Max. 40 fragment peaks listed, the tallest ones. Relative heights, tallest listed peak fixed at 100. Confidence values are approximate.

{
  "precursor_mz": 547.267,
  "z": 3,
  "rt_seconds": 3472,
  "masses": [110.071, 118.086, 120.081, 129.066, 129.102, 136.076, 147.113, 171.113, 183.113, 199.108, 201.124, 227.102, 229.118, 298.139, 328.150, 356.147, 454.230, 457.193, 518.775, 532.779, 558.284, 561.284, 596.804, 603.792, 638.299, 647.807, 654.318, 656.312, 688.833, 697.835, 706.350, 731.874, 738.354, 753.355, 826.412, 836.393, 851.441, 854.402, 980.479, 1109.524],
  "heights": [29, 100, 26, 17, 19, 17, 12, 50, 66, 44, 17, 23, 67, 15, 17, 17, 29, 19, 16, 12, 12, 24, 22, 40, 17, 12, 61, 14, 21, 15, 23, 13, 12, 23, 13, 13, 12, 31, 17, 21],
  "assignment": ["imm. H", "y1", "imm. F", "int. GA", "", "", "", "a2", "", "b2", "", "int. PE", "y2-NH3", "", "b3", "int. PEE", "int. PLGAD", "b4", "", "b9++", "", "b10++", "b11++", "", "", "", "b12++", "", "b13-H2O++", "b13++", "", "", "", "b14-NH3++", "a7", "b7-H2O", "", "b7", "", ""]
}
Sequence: TPEELFHPLGADSQV
Match probability: 99%
Next best: none close
Calculated mass: 1638.7890 Da
Share of listed intensity explained: 66%
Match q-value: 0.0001
Residues the ladder does not order: T1-P2, L5-H7, P8-L9

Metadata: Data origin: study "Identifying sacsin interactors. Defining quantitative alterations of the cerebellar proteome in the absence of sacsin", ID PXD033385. The study's record names Homo sapiens and Mus musculus. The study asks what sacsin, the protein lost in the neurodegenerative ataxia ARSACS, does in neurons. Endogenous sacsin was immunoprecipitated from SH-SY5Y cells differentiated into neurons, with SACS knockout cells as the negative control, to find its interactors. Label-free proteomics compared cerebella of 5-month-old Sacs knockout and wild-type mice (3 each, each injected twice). Recorded for this sample: strain: C57BL/6; material: cerebellum; genotype: wild type; extract: whole tissue lysate (8 M urea); method: Orbitrap Exploris 480. The digestion used trypsin. Fragmentation was carried out by HCD.